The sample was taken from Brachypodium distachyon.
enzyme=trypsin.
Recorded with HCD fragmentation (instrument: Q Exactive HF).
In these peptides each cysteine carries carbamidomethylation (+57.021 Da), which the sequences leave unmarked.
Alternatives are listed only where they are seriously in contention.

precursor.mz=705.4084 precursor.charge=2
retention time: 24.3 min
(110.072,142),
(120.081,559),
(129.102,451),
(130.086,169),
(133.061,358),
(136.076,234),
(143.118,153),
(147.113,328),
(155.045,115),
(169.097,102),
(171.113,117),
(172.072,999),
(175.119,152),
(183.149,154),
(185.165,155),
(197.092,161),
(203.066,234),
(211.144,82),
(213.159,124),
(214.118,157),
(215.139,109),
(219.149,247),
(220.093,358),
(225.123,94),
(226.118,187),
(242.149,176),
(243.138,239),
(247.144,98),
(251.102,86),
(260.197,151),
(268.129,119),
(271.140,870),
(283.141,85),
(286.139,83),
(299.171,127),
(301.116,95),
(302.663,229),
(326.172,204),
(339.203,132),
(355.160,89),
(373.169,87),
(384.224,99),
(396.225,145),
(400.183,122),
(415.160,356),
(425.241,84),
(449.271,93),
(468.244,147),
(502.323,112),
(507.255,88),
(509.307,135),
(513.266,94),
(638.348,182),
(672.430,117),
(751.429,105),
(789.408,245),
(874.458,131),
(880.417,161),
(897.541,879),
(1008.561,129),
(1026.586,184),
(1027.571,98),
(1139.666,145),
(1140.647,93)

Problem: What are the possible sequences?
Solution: GNVLEPQGLIEIK
P(correct): 99%
Lower-ranked matches: n/a

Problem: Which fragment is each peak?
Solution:
  129.102 y1-H2O
  130.086 y1-NH3
  147.113 y1
  155.045 b2-NH3
  172.072 b2
  260.197 y2
  271.140 b3
  283.141 internal PQG
  299.171 internal QGL
  355.160 internal EPQ
  384.224 b4
  396.225 internal PQGL
  449.271 y8 2+
  468.244 internal LEPQ
  502.323 y4
  509.307 internal PQGLI
  513.266 b5
  638.348 internal PQGLIE
  672.430 y6
  897.541 y8
  1026.586 y9
  1139.666 y10